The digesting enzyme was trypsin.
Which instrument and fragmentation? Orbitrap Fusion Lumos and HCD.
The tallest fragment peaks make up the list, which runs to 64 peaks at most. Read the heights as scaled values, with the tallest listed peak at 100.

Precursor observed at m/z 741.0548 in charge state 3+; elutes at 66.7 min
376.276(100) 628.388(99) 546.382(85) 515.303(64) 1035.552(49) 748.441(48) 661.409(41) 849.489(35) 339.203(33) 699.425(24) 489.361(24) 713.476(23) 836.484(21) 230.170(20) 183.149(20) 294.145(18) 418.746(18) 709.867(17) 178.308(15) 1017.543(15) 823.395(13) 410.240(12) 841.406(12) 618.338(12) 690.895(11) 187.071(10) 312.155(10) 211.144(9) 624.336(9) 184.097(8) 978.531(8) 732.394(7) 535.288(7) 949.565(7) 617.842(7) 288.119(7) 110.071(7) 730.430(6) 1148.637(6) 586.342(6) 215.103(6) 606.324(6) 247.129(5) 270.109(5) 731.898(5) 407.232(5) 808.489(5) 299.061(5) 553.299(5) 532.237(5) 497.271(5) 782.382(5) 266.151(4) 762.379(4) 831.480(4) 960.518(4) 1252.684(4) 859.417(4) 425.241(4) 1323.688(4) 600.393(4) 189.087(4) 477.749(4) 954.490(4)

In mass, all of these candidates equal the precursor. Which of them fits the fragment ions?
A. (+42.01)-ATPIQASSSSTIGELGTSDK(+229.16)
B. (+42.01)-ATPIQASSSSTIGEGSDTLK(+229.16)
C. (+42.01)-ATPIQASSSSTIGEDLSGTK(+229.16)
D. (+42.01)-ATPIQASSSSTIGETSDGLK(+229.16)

D, peptide (+42.01)-ATPIQASSSSTIGETSDGLK(+229.16). b and y ions matched: 10 for A, 11 for B, 10 for C and 14 for D.

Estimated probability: 99%
Ion assignments: 183.149 (int(PI-CO)), 187.071 (int(GE)), 189.087 (int(ST)), 211.144 (int(PI)), 215.103 (b2), 230.170 (cleaved tag), 270.109 (int(GET-H2O)), 288.119 (int(GET)), 294.145 (b3-H2O), 312.155 (b3), 339.203 (int(PIQ)), 376.276 (y1), 407.232 (b4-H2O), 410.240 (int(PIQA)), 425.241 (b4), 489.361 (y2), 497.271 (int(PIQAS)), 535.288 (b5-H2O), 546.382 (y3), 553.299 (b5), 606.324 (b6-H2O), 624.336 (b6), 661.409 (y4), 730.430 (y5-H2O), 748.441 (y5), 831.480 (y6-H2O), 849.489 (y6), 960.518 (y7-H2O), 978.531 (y7), 1017.543 (y8-H2O), 1035.552 (y8), 1148.637 (y9)